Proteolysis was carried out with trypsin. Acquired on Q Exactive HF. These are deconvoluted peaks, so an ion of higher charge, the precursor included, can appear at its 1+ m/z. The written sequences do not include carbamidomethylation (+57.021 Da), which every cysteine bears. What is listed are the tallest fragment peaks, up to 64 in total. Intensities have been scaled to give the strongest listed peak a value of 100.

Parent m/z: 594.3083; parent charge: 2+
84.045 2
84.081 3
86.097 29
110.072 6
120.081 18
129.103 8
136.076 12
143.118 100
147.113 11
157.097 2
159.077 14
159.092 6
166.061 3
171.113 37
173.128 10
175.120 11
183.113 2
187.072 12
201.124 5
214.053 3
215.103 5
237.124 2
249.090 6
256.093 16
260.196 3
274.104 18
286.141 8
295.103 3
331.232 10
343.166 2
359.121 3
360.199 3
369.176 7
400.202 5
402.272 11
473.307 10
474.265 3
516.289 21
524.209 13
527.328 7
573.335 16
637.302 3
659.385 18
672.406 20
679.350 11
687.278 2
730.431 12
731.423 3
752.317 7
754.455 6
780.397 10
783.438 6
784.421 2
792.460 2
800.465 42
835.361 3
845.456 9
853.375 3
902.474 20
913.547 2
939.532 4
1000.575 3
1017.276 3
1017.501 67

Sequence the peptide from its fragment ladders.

The precursor's neutral mass is 1186.602 Da, given m/z 594.3083 and charge 2+.

y ladder, read from the C-terminal end, beginning with water plus a proton (19.018):
y1 147.113: +128.095 = K
y2 260.196: +113.083 = L/I
y3 331.232: +71.036 = A
y4 402.272: +71.040 = A
y5 473.307: +71.035 = A
y6 659.385: +186.078 = W
y7 730.431: +71.046 = A
y8 845.456: +115.025 = a mass that would fit D
y9 902.474: +57.018 = G
y10 1017.501: +115.027 = D
Subtracting the last y ion from MH+: 170.11 = a gap that may be A + V, or G + L/I (this step gives no order)

b-ion ladder, read starting at the N-terminus, from a single proton (1.007):
b2 171.113: +170.106 = a gap that may be A + V, or G + L/I (this step gives no order)
b3 286.141: +115.028 = D
b4 343.166: +57.025 = G

What the steps support is <170.106>DG<115.025>AWAAALK; they leave the rest open. Any L could be I.

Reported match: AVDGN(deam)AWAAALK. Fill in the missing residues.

Gap 170.106 -> AV (170.106)
Gap 115.025 -> N(deam) (115.027)
Peptide mass: 1186.598 Da (calculated).

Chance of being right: 0.99
Fragment annotation:
K-NH3 immonium 84.081
L/I immonium 86.097
y(1)-H2O 129.103
a(2) 143.118
y(1) 147.113
internal N(deam)A-CO 159.077
W immonium 159.092
b(2) 171.113
internal N(deam)A 187.072
internal VD 215.103
y(2) 260.196
b(3) 286.141
y(3) 331.232
b(4) 343.166
internal DGN(deam)A 359.121
y(4) 402.272
y(5) 473.307
y(6) 659.385
y(7) 730.431
y(8) 845.456
y(9) 902.474
y(10) 1017.501